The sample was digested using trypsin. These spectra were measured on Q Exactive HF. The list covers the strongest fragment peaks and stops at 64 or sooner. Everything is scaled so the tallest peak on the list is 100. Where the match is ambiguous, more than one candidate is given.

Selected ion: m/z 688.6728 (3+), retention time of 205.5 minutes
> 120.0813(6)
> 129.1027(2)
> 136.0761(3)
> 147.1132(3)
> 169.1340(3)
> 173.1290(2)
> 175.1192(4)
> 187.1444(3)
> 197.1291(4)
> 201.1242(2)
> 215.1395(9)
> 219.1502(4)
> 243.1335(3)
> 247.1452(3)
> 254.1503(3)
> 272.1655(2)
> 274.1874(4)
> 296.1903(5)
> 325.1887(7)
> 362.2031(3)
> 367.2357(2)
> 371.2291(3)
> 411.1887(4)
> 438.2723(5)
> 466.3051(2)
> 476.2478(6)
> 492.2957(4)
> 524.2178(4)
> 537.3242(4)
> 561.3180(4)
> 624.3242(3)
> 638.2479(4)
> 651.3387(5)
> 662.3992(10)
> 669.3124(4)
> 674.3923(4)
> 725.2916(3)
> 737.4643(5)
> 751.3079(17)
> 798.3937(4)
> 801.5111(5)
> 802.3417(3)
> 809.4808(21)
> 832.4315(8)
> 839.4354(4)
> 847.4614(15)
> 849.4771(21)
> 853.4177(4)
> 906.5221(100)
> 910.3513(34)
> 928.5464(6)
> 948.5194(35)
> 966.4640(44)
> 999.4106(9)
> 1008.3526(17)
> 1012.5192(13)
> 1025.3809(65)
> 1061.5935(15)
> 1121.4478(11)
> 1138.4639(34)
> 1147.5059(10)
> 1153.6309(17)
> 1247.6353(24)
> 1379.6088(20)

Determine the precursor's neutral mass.
Neutral mass = 3 × (m/z − 1.00728) = 2062.997 Da.

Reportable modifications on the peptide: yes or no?
The answer is no.

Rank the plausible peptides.
AHEADNSGQFTPFAVAVFR - firm, 99%

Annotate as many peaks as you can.
- y8, 906.5221
- b9, 910.3513
- y7, 809.4808
- y6, 662.3992
- imm. F, 120.0813
- y1, 175.1192
- y4, 492.2957
- b6, 638.2479
- b5, 524.2178
- b7, 725.2916

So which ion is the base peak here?
m/z 906.5221 corresponds to y8, i.e. the last 8 residues (PFAVAVFR), charge 1+.

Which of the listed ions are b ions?
b5, b6, b7 and b9.